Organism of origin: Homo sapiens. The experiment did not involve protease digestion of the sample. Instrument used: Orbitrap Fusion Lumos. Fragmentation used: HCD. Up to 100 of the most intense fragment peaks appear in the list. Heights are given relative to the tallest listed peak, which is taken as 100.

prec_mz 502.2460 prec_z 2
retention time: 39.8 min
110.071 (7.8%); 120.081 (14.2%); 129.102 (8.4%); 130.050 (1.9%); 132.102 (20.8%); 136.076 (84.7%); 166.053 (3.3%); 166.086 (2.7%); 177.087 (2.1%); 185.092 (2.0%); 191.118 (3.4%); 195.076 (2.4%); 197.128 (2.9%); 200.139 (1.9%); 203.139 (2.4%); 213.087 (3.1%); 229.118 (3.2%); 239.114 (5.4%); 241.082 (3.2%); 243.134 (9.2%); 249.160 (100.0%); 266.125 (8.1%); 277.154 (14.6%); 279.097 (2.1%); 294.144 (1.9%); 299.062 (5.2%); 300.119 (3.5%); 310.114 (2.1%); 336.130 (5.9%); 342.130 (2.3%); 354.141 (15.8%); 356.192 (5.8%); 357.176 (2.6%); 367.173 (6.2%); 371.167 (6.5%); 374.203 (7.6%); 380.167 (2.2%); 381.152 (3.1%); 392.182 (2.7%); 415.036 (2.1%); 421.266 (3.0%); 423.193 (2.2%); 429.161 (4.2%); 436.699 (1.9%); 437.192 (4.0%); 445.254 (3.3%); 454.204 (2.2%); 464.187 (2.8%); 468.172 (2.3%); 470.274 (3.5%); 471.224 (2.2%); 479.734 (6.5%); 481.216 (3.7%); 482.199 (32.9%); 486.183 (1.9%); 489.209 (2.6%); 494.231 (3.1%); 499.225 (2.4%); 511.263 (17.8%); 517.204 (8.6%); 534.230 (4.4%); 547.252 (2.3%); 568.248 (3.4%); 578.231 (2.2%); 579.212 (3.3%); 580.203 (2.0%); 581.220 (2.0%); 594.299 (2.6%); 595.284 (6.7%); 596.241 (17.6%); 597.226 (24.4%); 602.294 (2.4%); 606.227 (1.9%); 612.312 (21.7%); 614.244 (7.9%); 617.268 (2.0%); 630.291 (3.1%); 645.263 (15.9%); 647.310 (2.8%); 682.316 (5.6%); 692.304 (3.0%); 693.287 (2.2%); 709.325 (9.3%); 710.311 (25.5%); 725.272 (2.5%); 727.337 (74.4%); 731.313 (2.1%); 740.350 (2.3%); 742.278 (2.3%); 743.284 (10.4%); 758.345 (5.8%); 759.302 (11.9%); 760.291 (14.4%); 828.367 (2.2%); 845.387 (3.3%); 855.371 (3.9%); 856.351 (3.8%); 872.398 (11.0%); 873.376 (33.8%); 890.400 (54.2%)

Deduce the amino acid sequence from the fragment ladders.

Since the precursor at m/z 502.2460 has charge 2+, its neutral mass is 1002.477 Da.

In the y series, reading runs from the C-terminus and begins at water plus a proton (19.018):
y1 132.102: +113.084 = L/I
y3 374.203: +242.101 = tentatively N + Q, order unknown
y4 511.263: +137.060 = H
y5 612.312: +101.049 = T
y6 727.337: +115.025 = D
y7 890.400: +163.063 = Y
From the last y ion up to MH+: 113.08 = L/I

Here is the b series, read from the N-terminus and starting from a proton (1.007):
b2 277.154: +276.147 = tentatively L/I + Y, order unknown
b3 392.182: +115.028 = D
b5 630.291: +238.109 = tentatively H + T, order unknown
b6 758.345: +128.054 = Q
b7 872.398: +114.053 = N
MH+ - H2O - last b ion: 113.08 = L/I

The matched sequence, LYDTHQNL, has a theoretical mass of 1002.477 Da. The masses do not tell L from I, so that choice is not read from the ladders.

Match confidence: 99%
Assignments:
- 110.07: imm. H
- 132.10: y1
- 136.08: imm. Y
- 229.12: y2-NH3
- 239.11: internal TH
- 249.16: a2
- 266.13: internal HQ
- 277.15: b2
- 279.10: internal YD
- 336.13: internal DTH-H2O
- 354.14: internal DTH
- 356.19: y3-H2O
- 357.18: y3-NH3
- 367.17: internal THQ
- 371.17: b6-NH3++
- 374.20: y3
- 380.17: internal HQN
- 392.18: b3
- 436.70: b7++
- 437.19: y7-NH3++
- 481.22: internal THQN
- 482.20: internal DTHQ
- 494.23: y4-NH3
- 511.26: y4
- 517.20: internal YDTH
- 594.30: y5-H2O
- 595.28: y5-NH3
- 602.29: a5
- 612.31: y5
- 630.29: b5
- 709.33: y6-H2O
- 710.31: y6-NH3
- 727.34: y6
- 758.35: b6
- 855.37: b7-NH3
- 872.40: b7
- 873.38: y7-NH3
- 890.40: y7